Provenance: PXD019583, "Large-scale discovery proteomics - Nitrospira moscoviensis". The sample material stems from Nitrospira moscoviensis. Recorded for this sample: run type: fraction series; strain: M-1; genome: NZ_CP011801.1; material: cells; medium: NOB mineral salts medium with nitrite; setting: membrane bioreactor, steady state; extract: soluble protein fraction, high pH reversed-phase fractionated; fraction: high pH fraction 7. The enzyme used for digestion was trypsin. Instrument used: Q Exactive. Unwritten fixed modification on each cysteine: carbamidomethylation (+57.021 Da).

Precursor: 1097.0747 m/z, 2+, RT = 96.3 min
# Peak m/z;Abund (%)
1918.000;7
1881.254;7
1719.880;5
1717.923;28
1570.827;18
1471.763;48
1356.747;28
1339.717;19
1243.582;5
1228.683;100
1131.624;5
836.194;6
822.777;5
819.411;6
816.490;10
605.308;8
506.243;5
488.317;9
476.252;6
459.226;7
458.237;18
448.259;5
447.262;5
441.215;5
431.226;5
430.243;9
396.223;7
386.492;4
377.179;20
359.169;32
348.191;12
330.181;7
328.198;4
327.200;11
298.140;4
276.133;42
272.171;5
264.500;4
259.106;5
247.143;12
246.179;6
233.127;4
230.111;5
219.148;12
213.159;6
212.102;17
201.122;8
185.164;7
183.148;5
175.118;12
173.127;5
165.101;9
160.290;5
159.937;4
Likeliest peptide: FQTVFVDQPSVENTISILR, probability 0.99
PTMs: none | Monoisotopic mass: 2192.1477 Da | Explained intensity: 77% | Order not shown by the fragments: F1-Q2, S10-E12, N13-I15, S16-L18
Labelled peaks:
ion	m/z
y1+	175.118
y4+	488.317
y7+	816.490
y10+	1131.624
y11+	1228.683
y12+	1356.747
y13+	1471.763
y14+	1570.827
y15+	1717.923
y17+	1918.000
b2+	276.133
b3+	377.179
b4+	476.252
y12-NH3+	1339.717
b2-NH3+	259.106
b3-H2O+	359.169
b4-H2O+	458.237
b4-NH3+	459.226
b5-H2O+	605.308
b7-H2O+	819.411
TV-CO internal	173.127
TV internal	201.122
QT-H2O internal	212.102
VF-CO internal	219.148
QT internal	230.111
VF internal	247.143
TVF-H2O internal	330.181
TVF internal	348.191